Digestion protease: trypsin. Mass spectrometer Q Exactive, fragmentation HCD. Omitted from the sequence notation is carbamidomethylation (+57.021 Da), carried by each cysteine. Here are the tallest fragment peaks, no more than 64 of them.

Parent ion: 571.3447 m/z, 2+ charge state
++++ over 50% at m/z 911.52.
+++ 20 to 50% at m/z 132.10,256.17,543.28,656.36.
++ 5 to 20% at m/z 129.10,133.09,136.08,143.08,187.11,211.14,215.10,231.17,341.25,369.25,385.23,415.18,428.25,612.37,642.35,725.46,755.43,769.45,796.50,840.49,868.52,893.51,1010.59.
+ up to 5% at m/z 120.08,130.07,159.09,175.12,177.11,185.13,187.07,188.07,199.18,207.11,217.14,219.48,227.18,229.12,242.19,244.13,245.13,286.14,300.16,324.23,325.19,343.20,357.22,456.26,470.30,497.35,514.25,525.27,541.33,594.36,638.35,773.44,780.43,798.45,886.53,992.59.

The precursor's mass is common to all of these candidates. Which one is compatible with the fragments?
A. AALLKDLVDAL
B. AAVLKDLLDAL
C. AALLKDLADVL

C
Per candidate, the matched b and y ions number 10 for A, 3 for B and 14 for C.

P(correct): 0.99
Fragment assignments: 132.10 -> y1; 231.17 -> y2; 773.44 -> y7; 886.53 -> y8; 143.08 -> b2; 256.17 -> b3; 369.25 -> b4; 497.35 -> b5; 612.37 -> b6; 725.46 -> b7; 796.50 -> b8; 911.52 -> b9; 456.26 -> b9++; 1010.59 -> b10; 755.43 -> y7-H2O; 868.52 -> y8-H2O; 594.36 -> b6-H2O; 893.51 -> b9-H2O; 992.59 -> b10-H2O; 341.25 -> a4; 185.13 -> int. AL; 187.07 -> int. AD; 187.11 -> int. DV-CO; 199.18 -> int. LL-CO; 215.10 -> int. DV; 227.18 -> int. LL; 229.12 -> int. DL; 242.19 -> int. LK; 244.13 -> int. KD; 286.14 -> int. ADV; 300.16 -> int. DLA; 357.22 -> int. LKD; 415.18 -> int. DLAD; 428.25 -> int. KDLA